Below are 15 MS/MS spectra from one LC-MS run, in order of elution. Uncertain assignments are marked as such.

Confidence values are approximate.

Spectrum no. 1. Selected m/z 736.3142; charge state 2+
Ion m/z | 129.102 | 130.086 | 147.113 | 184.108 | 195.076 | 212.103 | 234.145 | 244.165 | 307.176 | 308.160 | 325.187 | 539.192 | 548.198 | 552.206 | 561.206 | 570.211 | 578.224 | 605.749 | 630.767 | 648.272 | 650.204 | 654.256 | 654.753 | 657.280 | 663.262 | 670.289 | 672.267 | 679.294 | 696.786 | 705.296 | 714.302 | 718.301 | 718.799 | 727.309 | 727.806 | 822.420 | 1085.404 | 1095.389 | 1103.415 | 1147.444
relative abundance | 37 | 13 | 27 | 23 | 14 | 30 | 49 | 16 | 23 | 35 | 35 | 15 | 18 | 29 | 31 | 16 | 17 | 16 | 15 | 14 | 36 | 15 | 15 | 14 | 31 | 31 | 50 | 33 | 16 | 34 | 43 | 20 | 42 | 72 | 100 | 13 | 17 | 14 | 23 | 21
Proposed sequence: NPLGDDEASTTVSK and a calcium ion in place of two protons (+37.947 Da), position not fixed by the fragments
Conf.: 40%
Explained peaks:
| m/z | ion |
|---|---|
| 147.113 | y1 |
| 234.145 | y2 |
| 822.420 | y8 |
| 1147.444 | y11 |
| 630.767 | y12++ |
| 679.294 | y13++ |
| 212.103 | b2 |
| 325.187 | b3 |
| 650.204 | b6 |
| 129.102 | y1-H2O |
| 130.086 | y1-NH3 |
| 670.289 | y13-H2O++ |
| 195.076 | b2-NH3 |
| 307.176 | b3-H2O |
| 308.160 | b3-NH3 |
| 184.108 | a2 |
| 727.309 | p-H2O++ |
| 727.806 | p-NH3++ |

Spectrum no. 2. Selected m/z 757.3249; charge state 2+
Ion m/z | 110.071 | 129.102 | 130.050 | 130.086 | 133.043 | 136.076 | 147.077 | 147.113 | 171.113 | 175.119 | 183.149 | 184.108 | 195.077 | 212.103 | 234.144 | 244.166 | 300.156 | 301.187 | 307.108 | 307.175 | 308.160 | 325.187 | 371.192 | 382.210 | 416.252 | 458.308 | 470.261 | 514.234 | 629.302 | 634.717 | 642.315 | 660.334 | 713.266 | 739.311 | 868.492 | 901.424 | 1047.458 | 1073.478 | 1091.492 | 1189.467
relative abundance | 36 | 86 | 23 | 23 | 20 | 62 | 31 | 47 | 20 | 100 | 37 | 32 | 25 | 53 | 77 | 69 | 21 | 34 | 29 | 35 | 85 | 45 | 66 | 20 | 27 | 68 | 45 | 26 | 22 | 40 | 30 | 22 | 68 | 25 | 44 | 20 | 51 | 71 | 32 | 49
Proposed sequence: NPLGDDEAS(ph)TTVSK
Conf.: 45%
Other contenders: NPLGDDEASTT(ph)VSK (35%); NPLGDDEAST(ph)TVSK (5%)
Too few site-determining ions to place the modification firmly.
Protein match: Rhodopsin (RHO, P02699)
Explained peaks (top candidate):
| m/z | ion |
|---|---|
| 147.113 | y1 |
| 234.144 | y2 |
| 1189.467 | y11 |
| 212.103 | b2 |
| 325.187 | b3 |
| 382.210 | b4 |
| 129.102 | y1-H2O |
| 130.086 | y1-NH3 |
| 416.252 | y4-H2O |
| 1091.492 | y11-H3PO4 |
| 195.077 | b2-NH3 |
| 307.175 | b3-H2O |
| 308.160 | b3-NH3 |
| 184.108 | a2 |

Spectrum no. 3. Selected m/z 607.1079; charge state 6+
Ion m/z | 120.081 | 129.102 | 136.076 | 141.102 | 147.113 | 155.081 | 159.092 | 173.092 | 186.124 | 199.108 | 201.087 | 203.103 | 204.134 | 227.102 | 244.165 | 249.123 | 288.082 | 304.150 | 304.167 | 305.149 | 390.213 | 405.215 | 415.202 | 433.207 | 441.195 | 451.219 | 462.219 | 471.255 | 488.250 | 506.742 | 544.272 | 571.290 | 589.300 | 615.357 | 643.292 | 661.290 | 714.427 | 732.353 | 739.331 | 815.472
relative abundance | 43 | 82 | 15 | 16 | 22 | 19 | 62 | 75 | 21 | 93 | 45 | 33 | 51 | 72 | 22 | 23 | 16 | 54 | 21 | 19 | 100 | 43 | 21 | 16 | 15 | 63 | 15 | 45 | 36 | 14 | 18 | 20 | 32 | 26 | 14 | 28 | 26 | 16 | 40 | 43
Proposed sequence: AEPEPTEGAEGKPEPPKDAEQEPAAASGPSTGGDAPK and a calcium ion in place of two protons (+37.947 Da), position not fixed by the fragments
Conf.: 40%
Explained peaks:
| m/z | ion |
|---|---|
| 147.113 | y1 |
| 244.165 | y2 |
| 544.272 | y6 |
| 732.353 | y8 |
| 415.202 | y9++ |
| 739.331 | y23+++ |
| 201.087 | b2 |
| 129.102 | y1-H2O |
| 173.092 | a2 |

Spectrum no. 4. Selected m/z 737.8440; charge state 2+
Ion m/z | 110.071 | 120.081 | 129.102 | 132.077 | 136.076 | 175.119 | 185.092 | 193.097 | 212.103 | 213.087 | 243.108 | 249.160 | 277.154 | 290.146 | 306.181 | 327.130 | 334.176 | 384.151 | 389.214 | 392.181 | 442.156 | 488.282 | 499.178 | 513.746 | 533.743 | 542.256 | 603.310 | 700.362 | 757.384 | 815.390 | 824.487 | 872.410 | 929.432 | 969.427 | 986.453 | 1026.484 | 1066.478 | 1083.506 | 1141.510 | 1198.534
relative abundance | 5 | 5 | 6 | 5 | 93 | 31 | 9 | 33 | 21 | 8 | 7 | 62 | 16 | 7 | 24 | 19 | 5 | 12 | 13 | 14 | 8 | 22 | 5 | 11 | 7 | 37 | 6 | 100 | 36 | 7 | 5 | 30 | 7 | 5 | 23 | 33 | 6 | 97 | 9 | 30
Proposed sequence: YLDPND(cam)PDVVDR
Conf.: 65%
Other contenders: YLDPNDPD(cam)VVDR (5%)
Too few site-determining ions to place the modification firmly.
Explained peaks (top candidate):
| m/z | ion |
|---|---|
| 175.119 | y1 |
| 290.146 | y2 |
| 389.214 | y3 |
| 488.282 | y4 |
| 603.310 | y5 |
| 700.362 | y6 |
| 872.410 | y7 |
| 986.453 | y8 |
| 1083.506 | y9 |
| 542.256 | y9++ |
| 1198.534 | y10 |
| 277.154 | b2 |
| 392.181 | b3 |
| 969.427 | y8-NH3 |
| 1066.478 | y9-NH3 |
| 533.743 | y9-NH3++ |
| 249.160 | a2 |
| 185.092 | DP-CO internal |
| 212.103 | PN internal |
| 213.087 | DP internal |
| 327.130 | DPN internal |
| 384.151 | PND(cam) internal |
| 499.178 | DPND(cam) internal |
| 136.076 | imm Y |

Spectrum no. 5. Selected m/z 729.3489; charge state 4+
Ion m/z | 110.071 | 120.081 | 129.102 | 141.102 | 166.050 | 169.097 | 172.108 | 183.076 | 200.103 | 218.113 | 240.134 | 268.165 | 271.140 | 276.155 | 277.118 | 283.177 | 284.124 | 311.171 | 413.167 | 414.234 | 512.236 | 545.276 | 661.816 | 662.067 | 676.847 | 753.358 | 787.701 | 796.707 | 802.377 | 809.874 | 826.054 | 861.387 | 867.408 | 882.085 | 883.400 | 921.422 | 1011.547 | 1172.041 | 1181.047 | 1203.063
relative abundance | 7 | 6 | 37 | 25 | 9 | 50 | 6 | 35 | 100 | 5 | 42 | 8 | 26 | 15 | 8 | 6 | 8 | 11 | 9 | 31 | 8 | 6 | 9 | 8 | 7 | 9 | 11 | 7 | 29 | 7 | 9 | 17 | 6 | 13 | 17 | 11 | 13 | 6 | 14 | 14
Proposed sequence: AQAPAAPADEVKPAETPAANSDQTVAVKE with a calcium ion in place of two protons (+37.947 Da) (unlocalised)
Conf.: 40%
Explained peaks:
| m/z | ion |
|---|---|
| 276.155 | y2 |
| 883.400 | y17++ |
| 1203.063 | y23++ |
| 802.377 | y23+++ |
| 826.054 | y24+++ |
| 882.085 | y26+++ |
| 661.816 | y26++++ |
| 200.103 | b2 |
| 271.140 | b3 |
| 183.076 | b2-NH3 |
| 172.108 | a2 |
| 240.134 | APA internal |
| 284.124 | PAD internal |
| 311.171 | APAA internal |
| 413.167 | PADE internal |
| 512.236 | PADEV internal |
| 662.067 | y26++++ isotope |

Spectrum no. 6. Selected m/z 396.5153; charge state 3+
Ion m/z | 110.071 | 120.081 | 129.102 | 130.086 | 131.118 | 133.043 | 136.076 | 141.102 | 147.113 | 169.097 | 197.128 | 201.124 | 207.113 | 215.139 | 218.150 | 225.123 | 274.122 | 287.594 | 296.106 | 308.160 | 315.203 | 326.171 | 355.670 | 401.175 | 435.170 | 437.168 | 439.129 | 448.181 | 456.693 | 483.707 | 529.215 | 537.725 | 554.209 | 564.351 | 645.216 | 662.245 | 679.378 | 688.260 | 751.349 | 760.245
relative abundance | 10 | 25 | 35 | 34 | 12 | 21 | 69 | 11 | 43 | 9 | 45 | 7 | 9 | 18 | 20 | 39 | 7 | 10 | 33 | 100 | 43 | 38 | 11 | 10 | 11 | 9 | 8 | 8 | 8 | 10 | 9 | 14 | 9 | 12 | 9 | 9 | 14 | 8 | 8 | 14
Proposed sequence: IC(cam)YDALDPAK plus a sodium ion in place of a proton (+21.982 Da), site not determined
Conf.: 90%
Protein match: Peripherin-2 (PRPH2, P17810)
Explained peaks:
| m/z | ion |
|---|---|
| 147.113 | y1 |
| 218.150 | y2 |
| 315.203 | y3 |
| 537.725 | y9++ |
| 274.122 | b2 |
| 129.102 | y1-H2O |
| 130.086 | y1-NH3 |
| 201.124 | y2-NH3 |
| 529.215 | y9-NH3++ |
| 439.129 | C(cam)YD internal |
| 133.043 | imm C(cam) |
| 136.076 | imm Y |

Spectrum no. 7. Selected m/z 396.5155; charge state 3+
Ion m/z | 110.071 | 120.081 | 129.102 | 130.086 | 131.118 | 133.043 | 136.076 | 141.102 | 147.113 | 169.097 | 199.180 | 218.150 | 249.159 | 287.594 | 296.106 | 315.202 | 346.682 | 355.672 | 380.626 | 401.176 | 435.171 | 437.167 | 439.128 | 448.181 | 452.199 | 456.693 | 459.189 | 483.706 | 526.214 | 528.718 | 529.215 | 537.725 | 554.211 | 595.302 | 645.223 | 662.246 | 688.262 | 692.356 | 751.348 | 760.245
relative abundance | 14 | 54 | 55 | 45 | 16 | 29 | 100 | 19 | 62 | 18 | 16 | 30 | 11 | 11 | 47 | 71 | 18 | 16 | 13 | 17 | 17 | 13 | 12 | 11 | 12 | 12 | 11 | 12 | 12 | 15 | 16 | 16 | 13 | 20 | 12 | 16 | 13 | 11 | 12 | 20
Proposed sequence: IC(cam)YDALDPAK with a sodium ion in place of a proton (+21.982 Da) (unlocalised)
Conf.: 90%
Protein match: Peripherin-2 (PRPH2, P17810)
Explained peaks:
| m/z | ion |
|---|---|
| 147.113 | y1 |
| 218.150 | y2 |
| 315.202 | y3 |
| 751.348 | y7 |
| 537.725 | y9++ |
| 645.223 | b5 |
| 129.102 | y1-H2O |
| 130.086 | y1-NH3 |
| 528.718 | y9-H2O++ |
| 529.215 | y9-NH3++ |
| 141.102 | PA-CO internal |
| 169.097 | PA internal |
| 133.043 | imm C(cam) |
| 136.076 | imm Y |

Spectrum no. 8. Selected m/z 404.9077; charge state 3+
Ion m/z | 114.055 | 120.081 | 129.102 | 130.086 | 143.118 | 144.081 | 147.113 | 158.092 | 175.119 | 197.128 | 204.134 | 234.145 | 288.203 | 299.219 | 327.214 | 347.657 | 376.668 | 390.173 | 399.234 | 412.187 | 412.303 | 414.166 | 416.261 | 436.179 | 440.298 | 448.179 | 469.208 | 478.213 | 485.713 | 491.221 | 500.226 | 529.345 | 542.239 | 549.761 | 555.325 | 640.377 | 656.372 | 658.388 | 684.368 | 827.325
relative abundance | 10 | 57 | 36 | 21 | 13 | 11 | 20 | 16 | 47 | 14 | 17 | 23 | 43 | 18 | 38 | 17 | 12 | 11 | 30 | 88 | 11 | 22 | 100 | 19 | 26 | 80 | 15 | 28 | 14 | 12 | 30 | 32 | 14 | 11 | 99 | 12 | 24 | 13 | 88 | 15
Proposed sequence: (cam)-RLLDELQLR
Conf.: 70%
Explained peaks:
| m/z | ion |
|---|---|
| 175.119 | y1 |
| 288.203 | y2 |
| 416.261 | y3 |
| 529.345 | y4 |
| 658.388 | y5 |
| 327.214 | b2 |
| 440.298 | b3 |
| 555.325 | b4 |
| 684.368 | b5 |
| 158.092 | y1-NH3 |
| 640.377 | y5-H2O |
| 299.219 | a2 |
| 412.303 | a3 |
| 656.372 | a5 |

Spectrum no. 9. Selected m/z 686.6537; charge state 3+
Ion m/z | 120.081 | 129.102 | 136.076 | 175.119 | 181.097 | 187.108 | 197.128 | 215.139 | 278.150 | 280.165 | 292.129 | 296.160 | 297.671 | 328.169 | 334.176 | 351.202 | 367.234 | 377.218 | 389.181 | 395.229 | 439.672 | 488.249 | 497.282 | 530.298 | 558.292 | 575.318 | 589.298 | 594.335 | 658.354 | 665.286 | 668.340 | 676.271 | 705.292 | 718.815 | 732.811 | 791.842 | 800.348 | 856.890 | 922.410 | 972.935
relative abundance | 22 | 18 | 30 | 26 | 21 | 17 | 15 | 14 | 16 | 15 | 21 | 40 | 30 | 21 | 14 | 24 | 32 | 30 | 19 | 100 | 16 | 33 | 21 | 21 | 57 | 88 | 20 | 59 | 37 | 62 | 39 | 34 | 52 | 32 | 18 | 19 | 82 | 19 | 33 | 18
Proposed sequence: LTMLPEC(cam)PEGAGGLPPPQR with a calcium ion in place of two protons (+37.947 Da); the site is not settled
Conf.: 40%
Explained peaks:
| m/z | ion |
|---|---|
| 175.119 | y1 |
| 497.282 | y4 |
| 594.335 | y5 |
| 297.671 | y5++ |
| 800.348 | y15++ |
| 856.890 | y16++ |
| 922.410 | y17++ |
| 972.935 | y18++ |
| 215.139 | b2 |
| 791.842 | y15-NH3++ |
| 197.128 | b2-H2O |
| 328.169 | b3-H2O |
| 705.292 | b6-H2O |

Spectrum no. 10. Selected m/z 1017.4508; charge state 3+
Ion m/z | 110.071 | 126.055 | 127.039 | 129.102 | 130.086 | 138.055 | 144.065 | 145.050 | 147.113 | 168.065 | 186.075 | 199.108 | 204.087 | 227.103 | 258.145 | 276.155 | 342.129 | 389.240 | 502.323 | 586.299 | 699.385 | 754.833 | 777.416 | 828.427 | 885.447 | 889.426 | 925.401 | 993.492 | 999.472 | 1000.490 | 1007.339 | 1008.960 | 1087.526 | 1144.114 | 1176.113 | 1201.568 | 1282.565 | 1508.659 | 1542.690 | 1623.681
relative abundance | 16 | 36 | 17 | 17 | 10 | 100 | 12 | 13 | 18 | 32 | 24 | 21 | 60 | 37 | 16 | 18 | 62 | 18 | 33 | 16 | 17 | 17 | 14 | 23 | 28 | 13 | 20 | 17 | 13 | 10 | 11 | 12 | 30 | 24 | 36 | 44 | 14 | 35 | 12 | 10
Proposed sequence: YLHTALEGMANPEDPEC(cam)ESEGW(diox)LLEK
Conf.: 90%
Matched intensity: 59%
Protein match: Peripherin-2 (PRPH2, P17810)
Explained peaks:
| m/z | ion |
|---|---|
| 147.113 | y1 |
| 276.155 | y2 |
| 389.240 | y3 |
| 502.323 | y4 |
| 777.416 | y6 |
| 993.492 | y8 |
| 1282.565 | y10 |
| 1508.659 | y12 |
| 754.833 | y12++ |
| 1623.681 | y13 |
| 925.401 | y15++ |
| 586.299 | b5 |
| 699.385 | b6 |
| 828.427 | b7 |
| 885.447 | b8 |
| 1087.526 | b10 |
| 1201.568 | b11 |
| 1542.690 | b14 |
| 129.102 | y1-H2O |
| 130.086 | y1-NH3 |
| 258.145 | y2-H2O |
| 889.426 | y7-NH3 |
| 199.108 | PE-CO internal |
| 227.103 | PE internal |
| 342.129 | PED internal |
| 110.071 | imm H |

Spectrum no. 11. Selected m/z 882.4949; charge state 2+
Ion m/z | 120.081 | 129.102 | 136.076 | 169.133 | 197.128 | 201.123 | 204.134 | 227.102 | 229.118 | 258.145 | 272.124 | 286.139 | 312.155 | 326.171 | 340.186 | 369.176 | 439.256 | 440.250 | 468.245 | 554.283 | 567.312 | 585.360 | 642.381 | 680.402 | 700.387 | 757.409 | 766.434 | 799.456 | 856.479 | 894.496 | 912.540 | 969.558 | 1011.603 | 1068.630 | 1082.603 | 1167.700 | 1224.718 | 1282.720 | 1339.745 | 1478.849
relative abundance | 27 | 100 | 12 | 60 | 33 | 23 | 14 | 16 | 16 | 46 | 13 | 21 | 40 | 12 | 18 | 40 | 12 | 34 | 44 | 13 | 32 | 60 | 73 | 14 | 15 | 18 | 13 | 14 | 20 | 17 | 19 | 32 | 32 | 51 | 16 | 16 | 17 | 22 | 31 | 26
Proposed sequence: unassigned

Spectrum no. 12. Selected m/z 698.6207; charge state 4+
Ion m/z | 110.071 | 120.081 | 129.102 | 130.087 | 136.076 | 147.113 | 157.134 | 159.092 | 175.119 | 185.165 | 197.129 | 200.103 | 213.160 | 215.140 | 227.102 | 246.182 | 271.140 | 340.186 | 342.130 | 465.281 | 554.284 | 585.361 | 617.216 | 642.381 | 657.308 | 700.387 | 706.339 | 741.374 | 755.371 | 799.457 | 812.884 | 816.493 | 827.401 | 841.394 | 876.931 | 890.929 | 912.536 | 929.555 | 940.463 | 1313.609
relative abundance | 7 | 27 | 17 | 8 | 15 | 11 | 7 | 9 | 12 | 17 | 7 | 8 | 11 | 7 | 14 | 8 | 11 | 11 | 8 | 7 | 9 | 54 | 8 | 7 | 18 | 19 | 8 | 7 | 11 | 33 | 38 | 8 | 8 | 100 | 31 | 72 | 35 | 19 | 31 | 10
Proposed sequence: no peptide assigned

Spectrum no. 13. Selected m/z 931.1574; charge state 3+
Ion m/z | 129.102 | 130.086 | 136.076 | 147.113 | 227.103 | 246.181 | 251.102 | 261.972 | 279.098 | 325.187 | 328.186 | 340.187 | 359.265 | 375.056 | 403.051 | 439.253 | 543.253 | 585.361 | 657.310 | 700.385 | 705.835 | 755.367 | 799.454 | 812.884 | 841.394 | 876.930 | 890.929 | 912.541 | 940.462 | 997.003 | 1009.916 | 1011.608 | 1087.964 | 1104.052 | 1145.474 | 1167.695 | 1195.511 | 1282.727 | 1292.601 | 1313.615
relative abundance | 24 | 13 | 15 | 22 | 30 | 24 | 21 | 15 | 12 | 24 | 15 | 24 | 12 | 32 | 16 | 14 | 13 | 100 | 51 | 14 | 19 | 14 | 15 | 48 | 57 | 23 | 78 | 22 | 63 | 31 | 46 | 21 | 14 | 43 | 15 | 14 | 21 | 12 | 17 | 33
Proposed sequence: DYIDH(cam)VERVEPVDGVVLVDPELVK
Conf.: 60%
Other contenders: DYID(cam)HVERVEPVDGVVLVDPELVK (5%); DYIDHVE(cam)RVEPVDGVVLVDPELVK (5%)
Too few site-determining ions to place the modification firmly.
Explained peaks (top candidate):
| m/z | ion |
|---|---|
| 147.113 | y1 |
| 246.181 | y2 |
| 359.265 | y3 |
| 585.361 | y5 |
| 700.385 | y6 |
| 799.454 | y7 |
| 912.541 | y8 |
| 1011.608 | y9 |
| 1167.695 | y11 |
| 1282.727 | y12 |
| 279.098 | b2 |
| 543.253 | b8++ |
| 1313.615 | b10 |
| 657.310 | b10++ |
| 705.835 | b11++ |
| 755.367 | b12++ |
| 812.884 | b13++ |
| 841.394 | b14++ |
| 890.929 | b15++ |
| 940.462 | b16++ |
| 997.003 | b17++ |
| 1104.052 | b19++ |
| 129.102 | y1-H2O |
| 130.086 | y1-NH3 |
| 251.102 | a2 |
| 227.103 | EP internal |
| 328.186 | LVD internal |
| 340.187 | PEL internal |
| 439.253 | PELV internal |
| 136.076 | imm Y |

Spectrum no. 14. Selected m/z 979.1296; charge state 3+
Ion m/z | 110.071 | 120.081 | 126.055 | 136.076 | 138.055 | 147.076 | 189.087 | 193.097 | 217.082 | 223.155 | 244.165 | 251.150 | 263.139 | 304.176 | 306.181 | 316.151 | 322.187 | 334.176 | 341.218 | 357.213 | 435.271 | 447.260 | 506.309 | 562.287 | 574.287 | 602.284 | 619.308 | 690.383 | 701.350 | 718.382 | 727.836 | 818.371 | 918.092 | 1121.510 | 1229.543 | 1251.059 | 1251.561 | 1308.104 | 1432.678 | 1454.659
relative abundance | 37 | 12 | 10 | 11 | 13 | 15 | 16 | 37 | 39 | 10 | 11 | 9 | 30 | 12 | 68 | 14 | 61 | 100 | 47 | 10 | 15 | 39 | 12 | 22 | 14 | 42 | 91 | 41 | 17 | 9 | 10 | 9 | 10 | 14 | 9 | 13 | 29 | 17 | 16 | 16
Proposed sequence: no peptide assigned

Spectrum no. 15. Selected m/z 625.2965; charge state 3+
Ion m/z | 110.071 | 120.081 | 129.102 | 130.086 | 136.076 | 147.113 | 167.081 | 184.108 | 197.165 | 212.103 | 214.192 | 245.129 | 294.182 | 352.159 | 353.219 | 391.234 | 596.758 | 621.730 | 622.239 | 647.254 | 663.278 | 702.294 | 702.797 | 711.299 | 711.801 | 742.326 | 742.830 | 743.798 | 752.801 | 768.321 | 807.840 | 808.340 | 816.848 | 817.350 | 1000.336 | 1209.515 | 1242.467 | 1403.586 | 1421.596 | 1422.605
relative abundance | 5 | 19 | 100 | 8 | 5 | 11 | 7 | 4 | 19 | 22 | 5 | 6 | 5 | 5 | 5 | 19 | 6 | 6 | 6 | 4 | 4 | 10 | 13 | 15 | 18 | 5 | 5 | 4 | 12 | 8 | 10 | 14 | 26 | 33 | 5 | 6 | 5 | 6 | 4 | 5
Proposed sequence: KIPNPDFFEDLEPFK with a potassium ion in place of a proton (+37.956 Da) (unlocalised)
Conf.: 90%
Protein match: Calnexin (CANX, A7Z066)
Explained peaks:
| m/z | ion |
|---|---|
| 147.113 | y1 |
| 294.182 | y2 |
| 391.234 | y3 |
| 1209.515 | y9 |
| 1421.596 | y11 |
| 711.299 | y11++ |
| 768.321 | y12++ |
| 816.848 | y13++ |
| 742.326 | b12++ |
| 129.102 | y1-H2O |
| 130.086 | y1-NH3 |
| 1403.586 | y11-H2O |
| 702.294 | y11-H2O++ |
| 702.797 | y11-NH3++ |
| 807.840 | y13-H2O++ |
| 808.340 | y13-NH3++ |
| 214.192 | a2 |
| 184.108 | PN-CO internal |
| 212.103 | PN internal |
| 245.129 | PF internal |
| 120.081 | imm F |
| 711.801 | y11++ isotope |
| 742.830 | b12++ isotope |
| 817.350 | y13++ isotope |
| 1422.605 | y11 isotope |

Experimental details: The sample derives from Bos taurus. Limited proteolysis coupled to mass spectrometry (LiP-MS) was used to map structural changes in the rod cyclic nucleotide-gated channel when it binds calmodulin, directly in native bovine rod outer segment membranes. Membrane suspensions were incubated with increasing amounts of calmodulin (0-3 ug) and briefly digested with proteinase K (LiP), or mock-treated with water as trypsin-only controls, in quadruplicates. Enzyme used for proteolysis: trypsin. Instrument: Orbitrap Exploris 480 (fragmentation by HCD).